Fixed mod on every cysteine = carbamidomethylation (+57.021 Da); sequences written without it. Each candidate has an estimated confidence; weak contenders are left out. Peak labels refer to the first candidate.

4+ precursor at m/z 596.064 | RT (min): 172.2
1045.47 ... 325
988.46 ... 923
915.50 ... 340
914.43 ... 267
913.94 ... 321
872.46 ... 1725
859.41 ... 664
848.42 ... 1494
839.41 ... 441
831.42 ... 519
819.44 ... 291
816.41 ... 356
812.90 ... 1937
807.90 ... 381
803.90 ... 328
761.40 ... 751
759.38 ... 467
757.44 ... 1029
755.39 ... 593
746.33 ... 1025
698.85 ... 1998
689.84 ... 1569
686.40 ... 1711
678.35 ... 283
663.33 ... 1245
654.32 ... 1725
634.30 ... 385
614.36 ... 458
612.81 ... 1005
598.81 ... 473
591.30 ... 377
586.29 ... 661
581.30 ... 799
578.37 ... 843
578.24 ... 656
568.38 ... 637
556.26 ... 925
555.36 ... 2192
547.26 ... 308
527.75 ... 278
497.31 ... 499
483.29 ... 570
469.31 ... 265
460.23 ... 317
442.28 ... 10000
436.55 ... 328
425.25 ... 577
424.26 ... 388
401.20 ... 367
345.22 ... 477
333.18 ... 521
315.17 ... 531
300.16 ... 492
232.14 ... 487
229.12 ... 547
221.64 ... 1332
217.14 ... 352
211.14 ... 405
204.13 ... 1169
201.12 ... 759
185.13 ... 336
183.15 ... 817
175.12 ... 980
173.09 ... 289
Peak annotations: 175.12 y_1 +R, 232.14 y_2 +G, 345.22 y_3 +I, 442.28 y_4 +P, 221.64 y_4²⁺, 555.36 y_5 +I, 686.40 y_6 +M, 757.44 y_7 +A, 872.46 y_8 +D, 581.30 b_5, 527.75 b_9²⁺, 556.26 b_10²⁺ +G, 612.81 b_11²⁺ +I, 663.33 b_12²⁺ +T, 698.85 b_13²⁺ +A, 755.39 b_14²⁺ +I, 812.90 b_15²⁺ +D, 848.42 b_16²⁺ +A, 913.94 b_17²⁺ +M, 424.26 y_4-H2O, 425.25 y_4-NH3, 547.26 b_10-H2O²⁺, 654.32 b_12-H2O²⁺, 689.84 b_13-H2O²⁺, 803.90 b_15-H2O²⁺, 839.41 b_16-H2O²⁺, 173.09 internal TA, 183.15 internal IP-CO, 185.13 internal AI, 201.12 internal ID-CO, 211.14 internal IP, 229.12 internal ID, 300.16 internal AID, 401.20 internal TAID
ID: KSVHEPM(ox)QTGITAIDAMIPIGR
Match confidence: 99%
Close rivals: none found
Modified residues: oxidation on M7
Formula: C102H173N29O32S2
Theoretical neutral mass: 2380.2243 Da
Intensity explained: 72%
Bonds covered: 14 of 21
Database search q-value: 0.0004
Order not shown by the fragments: K1-E5, P6-T9

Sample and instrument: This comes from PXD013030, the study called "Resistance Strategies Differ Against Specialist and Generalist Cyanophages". Conditions of this sample: organism: Synechococcus; treatment: cyanophage infection. Proteins were proteolysed with trypsin. Instrument = Q Exactive; fragmentation = HCD.